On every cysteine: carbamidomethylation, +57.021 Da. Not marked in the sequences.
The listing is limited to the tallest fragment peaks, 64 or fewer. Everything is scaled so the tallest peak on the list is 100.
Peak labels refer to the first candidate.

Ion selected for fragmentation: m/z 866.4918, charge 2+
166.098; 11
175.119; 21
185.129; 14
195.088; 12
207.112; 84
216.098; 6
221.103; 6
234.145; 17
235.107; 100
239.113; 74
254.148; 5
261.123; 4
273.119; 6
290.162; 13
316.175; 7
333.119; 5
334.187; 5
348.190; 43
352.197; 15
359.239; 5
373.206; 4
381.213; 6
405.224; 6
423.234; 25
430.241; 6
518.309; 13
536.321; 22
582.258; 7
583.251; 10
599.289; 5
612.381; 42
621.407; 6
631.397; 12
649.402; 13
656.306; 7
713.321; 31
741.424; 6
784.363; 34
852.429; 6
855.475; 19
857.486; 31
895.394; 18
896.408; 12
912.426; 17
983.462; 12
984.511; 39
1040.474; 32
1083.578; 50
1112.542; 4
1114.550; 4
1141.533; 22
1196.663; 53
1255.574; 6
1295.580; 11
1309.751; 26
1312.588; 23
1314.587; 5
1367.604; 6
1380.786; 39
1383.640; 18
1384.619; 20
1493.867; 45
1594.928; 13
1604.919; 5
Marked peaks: 175.119 (y(1) +R), 359.239 (y(3) +LA), 612.381 (y(6) +PGV), 741.424 (y(7) +E), 855.475 (y(8) +N), 984.511 (y(9) +E), 1083.578 (y(10) +V), 1196.663 (y(11) +L), 1309.751 (y(12) +L), 1380.786 (y(13) +A), 1493.867 (y(14) +I), 1594.928 (y(15) +T), 239.113 (b(2) +HT), 352.197 (b(3) +I), 423.234 (b(4) +A), 536.321 (b(5) +L), 649.402 (b(6) +L), 221.103 (b(2)-H2O), 334.187 (b(3)-H2O), 405.224 (b(4)-H2O), 518.309 (b(5)-H2O), 631.397 (b(6)-H2O), 621.407 (a(6)), 857.486 (precursor-H2O 2+), 185.129 (IA internal), 254.148 (PGV internal)
Possible sequences: {"HTIALLVENEPGVLAR": "99%"}
PTMs: none; Chemical formula: C77H130N22O23; Matched intensity: 48%; Bonds covered: 12 of 15; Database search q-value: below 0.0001; Protein match: Acetolactate synthase small subunit (ilvN, Q5LQB4); Protein positions: 29-44; Organism: Ruegeria pomeroyi

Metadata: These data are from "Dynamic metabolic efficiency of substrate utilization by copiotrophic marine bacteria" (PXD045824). Organisms in this study: Alteromonas macleodii and Ruegeria pomeroyi DSS-3. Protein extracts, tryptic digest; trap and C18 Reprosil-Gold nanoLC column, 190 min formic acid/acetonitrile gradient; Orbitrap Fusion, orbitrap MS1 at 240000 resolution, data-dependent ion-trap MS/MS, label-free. Experimental condition: strain: DSS-3; material: cells; medium: acetate. The proteins had been digested by trypsin. Spectra were acquired on Orbitrap Fusion.